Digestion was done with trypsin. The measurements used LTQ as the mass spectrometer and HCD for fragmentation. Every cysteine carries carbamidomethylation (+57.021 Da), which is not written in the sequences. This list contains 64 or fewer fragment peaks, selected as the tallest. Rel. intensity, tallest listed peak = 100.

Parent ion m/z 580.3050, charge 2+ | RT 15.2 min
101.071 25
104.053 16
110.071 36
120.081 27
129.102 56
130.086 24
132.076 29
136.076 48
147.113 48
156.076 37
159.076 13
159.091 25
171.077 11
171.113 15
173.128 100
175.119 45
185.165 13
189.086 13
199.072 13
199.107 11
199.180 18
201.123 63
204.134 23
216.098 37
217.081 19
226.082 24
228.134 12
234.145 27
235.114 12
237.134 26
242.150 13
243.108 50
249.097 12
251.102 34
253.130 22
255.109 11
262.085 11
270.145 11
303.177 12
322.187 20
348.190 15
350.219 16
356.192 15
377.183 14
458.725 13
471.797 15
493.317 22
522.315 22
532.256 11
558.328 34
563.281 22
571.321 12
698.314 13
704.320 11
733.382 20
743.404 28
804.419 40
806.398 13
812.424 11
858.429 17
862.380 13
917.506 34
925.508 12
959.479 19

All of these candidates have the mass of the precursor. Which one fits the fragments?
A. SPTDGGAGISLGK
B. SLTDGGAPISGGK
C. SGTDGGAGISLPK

Choose B, SLTDGGAPISGGK. Matched b and y ions: 2 for A, 8 for B and 1 for C.

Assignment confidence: very likely
Fragment ions: 129.102 (y1-H2O+) | 130.086 (y1-NH3+) | 147.113 (y1+) | 173.128 (a2+) | 201.123 (b2+) | 204.134 (y2+) | 348.190 (y4+) | 558.328 (y6+) | 743.404 (y9+) | 858.429 (y10+) | 959.479 (y11+)